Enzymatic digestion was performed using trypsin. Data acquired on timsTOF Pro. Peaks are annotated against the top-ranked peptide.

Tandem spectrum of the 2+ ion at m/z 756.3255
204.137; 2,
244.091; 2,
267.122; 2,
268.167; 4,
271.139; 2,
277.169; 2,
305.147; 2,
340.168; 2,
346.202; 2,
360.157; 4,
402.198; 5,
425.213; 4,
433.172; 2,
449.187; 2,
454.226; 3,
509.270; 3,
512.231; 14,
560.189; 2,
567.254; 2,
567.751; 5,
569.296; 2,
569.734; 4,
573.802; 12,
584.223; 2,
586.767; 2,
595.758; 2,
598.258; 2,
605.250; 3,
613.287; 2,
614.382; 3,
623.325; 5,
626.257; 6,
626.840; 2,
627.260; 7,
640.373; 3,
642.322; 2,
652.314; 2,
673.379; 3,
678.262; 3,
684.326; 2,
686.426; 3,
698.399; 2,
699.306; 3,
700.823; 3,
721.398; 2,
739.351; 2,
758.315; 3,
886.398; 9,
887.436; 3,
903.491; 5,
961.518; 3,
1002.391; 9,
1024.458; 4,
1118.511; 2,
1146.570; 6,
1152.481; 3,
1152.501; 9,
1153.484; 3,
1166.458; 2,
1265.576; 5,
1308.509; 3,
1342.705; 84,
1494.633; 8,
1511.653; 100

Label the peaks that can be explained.
204.137 (y2 +GK), 346.202 (y4 +AA), 509.270 (y5 +Y), 886.398 (y8 +FDD), 512.231 (y9²⁺ +H), 1152.501 (y10 +E), 1265.576 (y11 +I), 360.157 (b3 +DMI), 626.257 (b5 +EH), 1166.458 (b9), 1308.509 (b11 +AA), 567.751 (y10-H2O²⁺), 1511.653 (precursor)

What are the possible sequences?
DMIEHFDDYAAGK (0.99)
Looks chimeric with: AVPVGEGAM(ox)ASLIGPK, 2+, precursor 756.91. Ions: 268.167 (b3), 614.382 (y6), 903.491 (y9), 1342.705 (y14)